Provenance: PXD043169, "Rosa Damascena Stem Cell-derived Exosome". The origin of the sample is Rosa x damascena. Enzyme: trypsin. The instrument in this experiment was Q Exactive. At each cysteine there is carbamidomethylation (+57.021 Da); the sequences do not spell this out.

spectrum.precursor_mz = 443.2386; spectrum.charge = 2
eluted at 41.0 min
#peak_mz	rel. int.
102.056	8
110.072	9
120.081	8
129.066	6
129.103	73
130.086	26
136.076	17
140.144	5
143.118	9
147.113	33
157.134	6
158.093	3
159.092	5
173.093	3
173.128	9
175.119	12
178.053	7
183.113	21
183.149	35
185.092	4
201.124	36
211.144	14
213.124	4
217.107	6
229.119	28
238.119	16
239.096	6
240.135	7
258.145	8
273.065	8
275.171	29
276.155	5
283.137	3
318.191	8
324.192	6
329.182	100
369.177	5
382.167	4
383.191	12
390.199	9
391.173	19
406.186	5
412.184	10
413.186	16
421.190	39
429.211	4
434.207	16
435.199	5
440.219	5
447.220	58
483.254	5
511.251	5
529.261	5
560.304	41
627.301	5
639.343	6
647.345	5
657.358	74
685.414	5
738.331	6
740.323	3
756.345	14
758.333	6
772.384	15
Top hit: IDPLGDGAK
Match probability: 0.99
Also possible: none
Molecular formula: C38H64N10O14; Theoretical neutral mass: 884.4603 Da; Matched intensity: 62%; Backbone bonds with an ion: 7 of 8; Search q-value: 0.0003; From protein: Putative alpha-mannosidase (RchiOBHm_Chr2g0176471, A0A2P6S6P1); Residues whose order the peaks leave open: G7-A8
Assignments:
internal-GA: 129.066
y1-18: 129.103
y1-17: 130.086
y1: 147.113
internal-PL-28: 183.149
a2: 201.124
internal-PL: 211.144
b2: 229.119
y3-17: 258.145
y3: 275.171
y7^2+: 329.182
internal-DPLG: 383.191
y4: 390.199
y5-18: 429.211
y5: 447.220
internal-PLGDGA: 511.251
y6: 560.304
y7-18: 639.343
y7: 657.358
y8: 772.384